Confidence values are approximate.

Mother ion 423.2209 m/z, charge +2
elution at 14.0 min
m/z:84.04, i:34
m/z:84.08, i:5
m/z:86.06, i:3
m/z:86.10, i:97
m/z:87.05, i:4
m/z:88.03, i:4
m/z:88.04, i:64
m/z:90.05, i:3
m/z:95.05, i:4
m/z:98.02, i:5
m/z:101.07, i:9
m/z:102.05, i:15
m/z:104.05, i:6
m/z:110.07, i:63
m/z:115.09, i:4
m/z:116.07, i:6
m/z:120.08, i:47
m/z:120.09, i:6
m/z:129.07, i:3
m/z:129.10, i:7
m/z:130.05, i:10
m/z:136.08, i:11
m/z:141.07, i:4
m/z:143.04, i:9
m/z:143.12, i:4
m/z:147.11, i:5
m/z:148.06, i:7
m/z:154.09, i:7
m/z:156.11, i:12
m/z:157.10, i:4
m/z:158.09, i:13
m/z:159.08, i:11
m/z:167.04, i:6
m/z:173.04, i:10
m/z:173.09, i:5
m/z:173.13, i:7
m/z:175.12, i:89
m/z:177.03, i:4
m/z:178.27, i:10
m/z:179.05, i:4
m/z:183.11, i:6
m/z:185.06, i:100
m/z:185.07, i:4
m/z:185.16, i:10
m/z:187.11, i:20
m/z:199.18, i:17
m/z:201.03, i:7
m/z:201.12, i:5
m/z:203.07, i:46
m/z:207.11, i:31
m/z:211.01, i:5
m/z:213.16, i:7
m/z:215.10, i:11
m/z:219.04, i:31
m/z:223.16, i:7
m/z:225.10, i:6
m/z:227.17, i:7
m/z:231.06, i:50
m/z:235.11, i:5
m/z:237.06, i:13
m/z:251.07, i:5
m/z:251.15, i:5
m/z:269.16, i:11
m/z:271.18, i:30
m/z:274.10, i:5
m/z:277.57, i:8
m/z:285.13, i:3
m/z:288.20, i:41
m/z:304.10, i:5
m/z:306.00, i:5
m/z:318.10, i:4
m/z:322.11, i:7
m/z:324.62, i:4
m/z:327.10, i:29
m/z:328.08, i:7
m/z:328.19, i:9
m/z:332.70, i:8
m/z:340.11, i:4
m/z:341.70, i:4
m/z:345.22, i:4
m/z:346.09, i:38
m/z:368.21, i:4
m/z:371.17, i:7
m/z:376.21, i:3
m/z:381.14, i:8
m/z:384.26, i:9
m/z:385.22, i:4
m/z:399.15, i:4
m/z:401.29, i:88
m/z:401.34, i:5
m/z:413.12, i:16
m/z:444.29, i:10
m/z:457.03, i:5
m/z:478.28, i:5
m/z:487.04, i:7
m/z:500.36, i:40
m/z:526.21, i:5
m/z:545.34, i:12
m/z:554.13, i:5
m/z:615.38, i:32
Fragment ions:
mz,ion
175.12,y(1) +R
288.20,y(2) +I
401.29,y(3) +I
500.36,y(4) +V
615.38,y(5) +D
231.06,b(2) +DD
346.09,b(3) +D
158.09,y(1)-NH3
271.18,y(2)-NH3
384.26,y(3)-NH3
328.08,b(3)-H2O
88.04,a(1)
203.07,a(2)
318.10,a(3)
185.16,internal-VI-CO
187.11,internal-DV-CO
199.18,internal-II-CO
213.16,internal-VI
215.10,internal-DV
227.17,internal-II
328.19,internal-DVI
86.10,imm(L/I)
Assignment: DDDVIIR
Estimated confidence: 0.98
Not ruled out: none
PTMs: none
Chemical formula: C35H60N10O14
Error: -2.1 ppm
Protein: Disintegrin and metalloproteinase domain-containing protein 17 (ADAM17, P78536)
Taxon: Homo sapiens
Observed mass: 844.427 Da
Order taken from the database: none
Apparently also in the isolation window: DC[Carbamidomethyl]HLAQVPSHTVVAR, charge 4, m/z 423.22; its peaks: y(3) 345.22, b(3) 413.12, y(4) 444.29, b(4) 526.21, y(5) 545.34

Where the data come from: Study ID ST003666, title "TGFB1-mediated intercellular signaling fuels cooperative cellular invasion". Source species: Homo sapiens. Recorded for this sample: material: conditioned medium; strain: follower subpopulation. Digestion was done with trypsin. Peptides were fragmented with HCD and the spectra were recorded on Thermo Orbitrap Fusion Lumos Tribrid.